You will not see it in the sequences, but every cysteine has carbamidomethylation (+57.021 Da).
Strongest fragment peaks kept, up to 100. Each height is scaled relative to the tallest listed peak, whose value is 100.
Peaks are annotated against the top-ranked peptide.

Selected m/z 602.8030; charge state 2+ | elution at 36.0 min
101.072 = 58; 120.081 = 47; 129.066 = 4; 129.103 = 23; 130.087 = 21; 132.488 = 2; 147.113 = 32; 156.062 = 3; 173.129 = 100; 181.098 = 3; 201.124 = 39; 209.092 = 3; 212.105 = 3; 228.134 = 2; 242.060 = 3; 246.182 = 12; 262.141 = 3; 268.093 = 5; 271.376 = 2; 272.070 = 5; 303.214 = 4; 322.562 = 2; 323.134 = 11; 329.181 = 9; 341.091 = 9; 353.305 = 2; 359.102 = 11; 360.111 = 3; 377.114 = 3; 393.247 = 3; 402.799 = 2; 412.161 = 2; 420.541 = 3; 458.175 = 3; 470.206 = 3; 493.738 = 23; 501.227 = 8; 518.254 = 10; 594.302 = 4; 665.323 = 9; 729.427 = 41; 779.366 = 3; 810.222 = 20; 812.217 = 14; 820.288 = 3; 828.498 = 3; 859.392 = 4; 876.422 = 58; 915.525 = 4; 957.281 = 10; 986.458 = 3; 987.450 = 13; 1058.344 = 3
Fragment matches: {"101.072": "imm. Q", "120.081": "imm. F", "129.103": "y1-H2O", "130.087": "y1-NH3", "147.113": "y1", "173.129": "a2", "201.124": "b2", "212.105": "int PN", "228.134": "int VQ", "262.141": "y2", "329.181": "b3", "493.738": "y8-H2O++", "501.227": "y4-NH3", "518.254": "y4", "665.323": "y5", "779.366": "y6", "859.392": "y7-NH3", "876.422": "y7", "986.458": "y8-H2O", "987.450": "y8-NH3"}
Candidate: TVQPNFQQDK - 99%
Modifications: none
Calculated mass: 1203.5884 Da
Share of listed intensity explained: 69%
Cleavages seen: 7 of 9
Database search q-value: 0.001
Protein match: Prostaglandin-H2 D-isomerase (Ptgds, O09114)
Taxon: Mus musculus
Termini: one end was not made by the enzyme
Order not fixed by the main ion series: T1-V2

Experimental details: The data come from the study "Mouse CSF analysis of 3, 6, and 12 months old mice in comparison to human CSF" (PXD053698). Organisms in this study: Homo sapiens and Mus musculus. Experimental condition: material: cerebrospinal fluid. Proteins were cut into peptides with trypsin. Fragmentation by HCD; spectra measured on Q Exactive.